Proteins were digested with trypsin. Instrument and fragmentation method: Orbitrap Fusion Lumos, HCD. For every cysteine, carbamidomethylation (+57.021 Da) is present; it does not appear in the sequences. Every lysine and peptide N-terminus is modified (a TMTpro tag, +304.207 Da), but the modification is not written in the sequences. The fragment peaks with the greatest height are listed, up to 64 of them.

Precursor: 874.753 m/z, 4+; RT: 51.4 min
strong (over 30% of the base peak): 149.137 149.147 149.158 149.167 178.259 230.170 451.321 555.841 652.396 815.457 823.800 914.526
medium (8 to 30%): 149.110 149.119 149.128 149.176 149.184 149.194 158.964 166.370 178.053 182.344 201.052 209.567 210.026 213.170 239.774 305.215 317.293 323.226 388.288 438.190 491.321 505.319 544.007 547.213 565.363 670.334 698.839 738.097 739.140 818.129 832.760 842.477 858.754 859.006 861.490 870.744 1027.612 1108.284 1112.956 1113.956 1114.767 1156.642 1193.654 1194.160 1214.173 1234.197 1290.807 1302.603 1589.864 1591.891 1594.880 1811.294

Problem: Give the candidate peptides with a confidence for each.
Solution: KNSATPSELNEKQELVYSNK (0.99)

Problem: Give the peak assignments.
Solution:
305.215,whole tag
451.321,y1
505.319,b4^2
555.841,b5^2
565.363,y2
652.396,y3
738.097,b12^3
815.457,y4
823.800,b14^3
859.006,y9^2
861.490,b15^3
914.526,y5
1027.612,y6
1156.642,y7
1193.654,y15^2
1194.160,y15^2+i

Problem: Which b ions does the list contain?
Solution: b4, b5, b12, b14 and b15.

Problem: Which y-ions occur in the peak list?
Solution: y1, y2, y3, y4, y5, y6, y7, y9 and y15.

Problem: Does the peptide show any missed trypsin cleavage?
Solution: Total missed: 2 (after K1 and K12).